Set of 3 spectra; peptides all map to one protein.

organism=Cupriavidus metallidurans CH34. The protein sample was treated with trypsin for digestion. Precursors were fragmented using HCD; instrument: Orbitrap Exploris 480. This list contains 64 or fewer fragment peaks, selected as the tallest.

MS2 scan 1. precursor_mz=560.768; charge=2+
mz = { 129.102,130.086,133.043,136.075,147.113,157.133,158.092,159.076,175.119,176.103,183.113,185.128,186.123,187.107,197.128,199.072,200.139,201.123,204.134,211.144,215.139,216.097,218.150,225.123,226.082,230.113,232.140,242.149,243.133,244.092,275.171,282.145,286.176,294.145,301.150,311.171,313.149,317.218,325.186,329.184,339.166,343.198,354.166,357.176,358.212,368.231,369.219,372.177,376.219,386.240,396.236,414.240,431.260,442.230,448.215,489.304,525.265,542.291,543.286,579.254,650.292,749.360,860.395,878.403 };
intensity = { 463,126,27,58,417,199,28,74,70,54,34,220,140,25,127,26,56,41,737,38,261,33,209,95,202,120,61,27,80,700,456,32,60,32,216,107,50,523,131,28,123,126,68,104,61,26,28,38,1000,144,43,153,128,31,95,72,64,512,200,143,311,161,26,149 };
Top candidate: ELEVAMSEGR (99%)
Fragment annotation:
  650.292 y(6)
  215.139 a(2)
  749.360 y(7)
  878.403 y(8)
  579.254 y(5)
  225.123 b(2)-H2O
  448.215 y(4)
  243.133 b(2)
  175.119 y(1)
  354.166 b(3)-H2O
  232.140 y(2)
  372.177 b(3)
  158.092 y(1)-NH3
  860.395 y(8)-H2O

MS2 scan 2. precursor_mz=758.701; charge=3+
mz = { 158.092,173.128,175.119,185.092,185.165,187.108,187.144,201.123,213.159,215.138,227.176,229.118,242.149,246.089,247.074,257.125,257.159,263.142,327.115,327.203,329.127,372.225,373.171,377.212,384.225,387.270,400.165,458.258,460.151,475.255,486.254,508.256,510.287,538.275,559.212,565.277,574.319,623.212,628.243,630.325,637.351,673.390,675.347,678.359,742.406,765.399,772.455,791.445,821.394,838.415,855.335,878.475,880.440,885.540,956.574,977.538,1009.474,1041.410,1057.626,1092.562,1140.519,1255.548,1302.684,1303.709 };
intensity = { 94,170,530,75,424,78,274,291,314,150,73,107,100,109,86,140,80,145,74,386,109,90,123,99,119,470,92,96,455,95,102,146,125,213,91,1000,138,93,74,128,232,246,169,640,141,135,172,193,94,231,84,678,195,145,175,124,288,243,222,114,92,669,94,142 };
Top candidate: AALQQYYPSC[Carbamidomethyl]DVSILGMTTR (99%)
Fragment annotation:
  565.277 y(5)
  878.475 y(8)
  678.359 y(6)
  175.119 y(1)
  460.151 int(PSC[Carbamidomethyl]D)
  838.415 b(7)
  538.275 y(10)-NH3^2+
  791.445 y(7)
  675.347 b(6)
  508.256 y(4)
  977.538 y(9)
  384.225 b(4)
  1092.562 y(10)
  377.212 y(3)
  158.092 y(1)-NH3
  821.394 b(7)-NH3
Looks chimeric with: IVNMTALVVVDAAAK [z=2] - b(2) 213.159, b(3) 327.203, y(5) 475.255, y(6) 574.319, b(6) 630.325, y(7) 673.390, y(8) 772.455, y(9) 885.540, y(10) 956.574, y(11) 1057.626

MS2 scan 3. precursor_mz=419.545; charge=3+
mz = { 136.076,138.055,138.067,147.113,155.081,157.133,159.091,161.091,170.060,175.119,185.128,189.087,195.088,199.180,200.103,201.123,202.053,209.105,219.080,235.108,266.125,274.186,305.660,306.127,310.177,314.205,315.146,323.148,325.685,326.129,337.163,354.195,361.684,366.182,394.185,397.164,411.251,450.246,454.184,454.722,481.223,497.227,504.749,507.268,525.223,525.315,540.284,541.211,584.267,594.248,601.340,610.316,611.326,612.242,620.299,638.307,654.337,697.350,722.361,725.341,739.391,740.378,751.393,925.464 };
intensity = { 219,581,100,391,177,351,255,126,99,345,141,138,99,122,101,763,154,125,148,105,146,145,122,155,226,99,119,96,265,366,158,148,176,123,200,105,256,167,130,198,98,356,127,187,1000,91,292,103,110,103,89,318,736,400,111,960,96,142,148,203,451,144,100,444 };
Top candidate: LAM[Oxidation]WQAEHVR (99%)
Fragment annotation:
  611.326 y(5)
  739.391 y(6)
  925.464 y(7)
  157.133 a(2)
  175.119 y(1)
  540.284 y(4)
  411.251 y(3)
  159.091 imm W
  454.722 y(7)-NH3^2+
  361.684 y(6)-NH3^2+
  722.361 y(6)-NH3
  274.186 y(2)
  185.128 b(2)

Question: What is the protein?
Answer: Porphobilinogen deaminase (hemC, Q1LJQ4).

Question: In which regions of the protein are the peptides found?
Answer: LAMWQAEHVR (31-40), AALQQYYPSCDVSILGMTTR (41-60), ELEVAMSEGR (81-90).

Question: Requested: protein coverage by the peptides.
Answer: They cover 12% of the protein, 40 of its 334 residues.